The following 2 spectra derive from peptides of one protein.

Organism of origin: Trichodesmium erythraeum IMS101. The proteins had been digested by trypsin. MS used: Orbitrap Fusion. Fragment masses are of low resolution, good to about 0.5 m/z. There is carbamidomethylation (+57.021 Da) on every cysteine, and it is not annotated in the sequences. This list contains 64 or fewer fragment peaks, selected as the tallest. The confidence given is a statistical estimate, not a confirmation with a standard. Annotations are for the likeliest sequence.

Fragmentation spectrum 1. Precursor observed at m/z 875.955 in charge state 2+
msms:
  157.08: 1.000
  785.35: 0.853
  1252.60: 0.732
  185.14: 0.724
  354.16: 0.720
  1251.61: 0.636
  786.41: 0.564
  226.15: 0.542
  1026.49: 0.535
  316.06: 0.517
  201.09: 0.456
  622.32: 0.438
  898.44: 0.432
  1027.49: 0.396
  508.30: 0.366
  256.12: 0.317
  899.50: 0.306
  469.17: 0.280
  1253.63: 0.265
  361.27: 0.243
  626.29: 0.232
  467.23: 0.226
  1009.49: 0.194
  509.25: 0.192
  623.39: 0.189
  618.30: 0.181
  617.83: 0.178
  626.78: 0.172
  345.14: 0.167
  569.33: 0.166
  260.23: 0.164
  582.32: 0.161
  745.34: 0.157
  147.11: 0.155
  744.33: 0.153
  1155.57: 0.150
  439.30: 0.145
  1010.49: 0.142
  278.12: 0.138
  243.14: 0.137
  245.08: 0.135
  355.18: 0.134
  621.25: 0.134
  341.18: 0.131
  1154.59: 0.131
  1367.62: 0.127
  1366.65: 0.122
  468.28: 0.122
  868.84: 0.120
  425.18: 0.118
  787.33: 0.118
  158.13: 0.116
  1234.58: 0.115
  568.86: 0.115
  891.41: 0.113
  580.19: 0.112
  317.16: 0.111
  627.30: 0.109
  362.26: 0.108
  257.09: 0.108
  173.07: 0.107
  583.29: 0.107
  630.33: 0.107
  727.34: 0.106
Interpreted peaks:
y1 +K 147.11
y2 +I 260.23
y3 +T 361.27
y4 +F 508.30
y5 +N 622.32
y6 +Y 785.35
y7 +I 898.44
y8 +Q 1026.49
y9 +Q 1154.59
y10 +P 1251.61
y10^2+ 626.29
y11 +D 1366.65
b2 +AI 185.14
b3 +A 256.12
y2-17 243.14
y8-17 1009.49
y10-17 1234.58
a2 157.08
y5 M+1 623.39
y6 M+1 786.41
y7 M+1 899.50
y8-17 M+1 1010.49
y8 M+1 1027.49
y11 M+1 1367.62
Candidate: AIAEDPQQIYNFTIK [almost certain]

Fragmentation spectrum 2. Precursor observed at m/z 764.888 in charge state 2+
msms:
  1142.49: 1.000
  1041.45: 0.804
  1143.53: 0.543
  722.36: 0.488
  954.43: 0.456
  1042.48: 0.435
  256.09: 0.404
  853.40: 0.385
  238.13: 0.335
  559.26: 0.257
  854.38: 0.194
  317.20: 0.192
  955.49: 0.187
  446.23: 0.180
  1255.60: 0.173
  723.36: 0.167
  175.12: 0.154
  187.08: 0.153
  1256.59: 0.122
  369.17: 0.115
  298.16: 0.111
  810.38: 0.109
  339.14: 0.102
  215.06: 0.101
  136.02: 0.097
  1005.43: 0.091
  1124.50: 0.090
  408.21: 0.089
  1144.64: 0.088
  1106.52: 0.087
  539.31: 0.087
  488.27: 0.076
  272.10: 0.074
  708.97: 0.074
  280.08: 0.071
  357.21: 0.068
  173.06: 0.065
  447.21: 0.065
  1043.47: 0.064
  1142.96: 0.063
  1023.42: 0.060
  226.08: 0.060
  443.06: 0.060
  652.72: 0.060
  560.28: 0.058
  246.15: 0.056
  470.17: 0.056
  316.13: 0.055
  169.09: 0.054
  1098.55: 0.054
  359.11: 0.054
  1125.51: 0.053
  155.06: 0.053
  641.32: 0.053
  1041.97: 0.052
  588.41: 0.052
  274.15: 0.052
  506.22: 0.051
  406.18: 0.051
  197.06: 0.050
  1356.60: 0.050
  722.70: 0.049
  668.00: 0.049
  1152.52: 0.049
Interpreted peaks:
y1 +R 175.12
y3 +AA 317.20
y4 +E 446.23
y5 +L 559.26
y6 +Y 722.36
y7 +M 853.40
y8 +T 954.43
y9 +S 1041.45
y10 +T 1142.49
y11 +L 1255.60
y12 +T 1356.60
b2 +AT 173.06
b3 +T 274.15
b5 +LT 488.27
y9-18 1023.42
y10-18 1124.50
b2-18 155.06
b3-18 256.09
b4-18 369.17
b5-18 470.17
a4 359.11
imm. Y 136.02
y4 M+1 447.21
y5 M+1 560.28
y7 M+1 854.38
y8 M+1 955.49
y11 M+1 1256.59
Candidate: ATTLTSTMYLEAAR [almost certain]

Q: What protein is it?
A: Malate dehydrogenase (Oxaloacetate decarboxylating) (Tery_3983, Q10XL6).

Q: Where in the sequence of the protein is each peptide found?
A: AIAEDPQQIYNFTIK (125-139), ATTLTSTMYLEAAR (405-418).

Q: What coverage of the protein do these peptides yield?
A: The sequence coverage is 29 of 462 residues, equal to 6%.